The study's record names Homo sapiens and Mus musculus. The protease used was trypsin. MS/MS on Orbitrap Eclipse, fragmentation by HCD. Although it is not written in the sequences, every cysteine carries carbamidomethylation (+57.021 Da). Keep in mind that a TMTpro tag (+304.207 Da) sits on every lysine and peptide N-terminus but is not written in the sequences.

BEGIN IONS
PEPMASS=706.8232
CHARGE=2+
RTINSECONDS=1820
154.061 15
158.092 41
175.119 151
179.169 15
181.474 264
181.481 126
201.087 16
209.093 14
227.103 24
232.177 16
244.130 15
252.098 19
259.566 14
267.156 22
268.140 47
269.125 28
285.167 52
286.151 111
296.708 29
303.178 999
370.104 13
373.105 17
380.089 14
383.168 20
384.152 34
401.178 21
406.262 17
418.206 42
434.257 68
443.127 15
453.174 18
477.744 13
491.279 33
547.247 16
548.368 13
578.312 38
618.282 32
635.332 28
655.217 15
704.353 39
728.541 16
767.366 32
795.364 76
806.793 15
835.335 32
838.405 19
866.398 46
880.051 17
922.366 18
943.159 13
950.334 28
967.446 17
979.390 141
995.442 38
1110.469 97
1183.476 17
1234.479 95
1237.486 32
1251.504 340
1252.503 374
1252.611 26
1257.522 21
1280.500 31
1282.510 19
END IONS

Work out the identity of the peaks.
y1+ 175.119
y2+ 303.178
y3+ 418.206
y4+ 547.247
y5+ 618.282
y7+ 835.335
y8+ 922.366
y9+ 979.390
b1+ 434.257
b2+ 491.279
b3+ 578.312
b4+ 635.332
b5+ 795.364
b6+ 866.398
b7+ 995.442
b8+ 1110.469
y1-NH3+ 158.092
y2-H2O+ 285.167
y2-NH3+ 286.151
y3-NH3+ 401.178
y8-NH3++ 453.174
a1+ 406.262
a5+ 767.366
a6+ 838.405
a7+ 967.446
internal AE 201.087

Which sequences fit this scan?
EGSGCAEDQR (prob. 99%)